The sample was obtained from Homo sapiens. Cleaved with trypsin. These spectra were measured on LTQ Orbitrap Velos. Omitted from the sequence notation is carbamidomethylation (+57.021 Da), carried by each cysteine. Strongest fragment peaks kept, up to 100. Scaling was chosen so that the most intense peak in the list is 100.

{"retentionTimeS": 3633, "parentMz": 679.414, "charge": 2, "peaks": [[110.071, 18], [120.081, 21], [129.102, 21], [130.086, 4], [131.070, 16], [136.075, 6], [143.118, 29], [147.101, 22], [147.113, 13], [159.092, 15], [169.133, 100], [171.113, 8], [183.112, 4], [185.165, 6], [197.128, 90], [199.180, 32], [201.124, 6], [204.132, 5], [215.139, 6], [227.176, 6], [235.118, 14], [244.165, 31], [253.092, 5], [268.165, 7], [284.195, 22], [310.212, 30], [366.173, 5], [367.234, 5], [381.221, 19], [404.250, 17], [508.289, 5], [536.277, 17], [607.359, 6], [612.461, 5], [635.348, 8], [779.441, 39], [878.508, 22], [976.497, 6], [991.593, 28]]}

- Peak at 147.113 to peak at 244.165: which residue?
  Gap 97.052: proline (P), residue mass 97.053.

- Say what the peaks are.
  * 147.113 = y1 +K
* 244.165 = y2 +P
* 381.221 = y3 +H
* 779.441 = y7
* 878.508 = y8 +V
* 991.593 = y9 +L
* 171.113 = b2 +GI
* 268.165 = b3 +P
* 367.234 = b4 +V
* 129.102 = y1-H2O
* 130.086 = y1-NH3
* 143.118 = a2
* 284.195 = int(GLL)
* 310.212 = int(IPV)
* 110.071 = immonium H

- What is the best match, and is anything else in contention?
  {"GIPVLVGLLDHPK": "near certain, 99%"}

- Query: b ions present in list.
  b2, b3 and b4.

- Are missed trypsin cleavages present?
  The peptide contains none.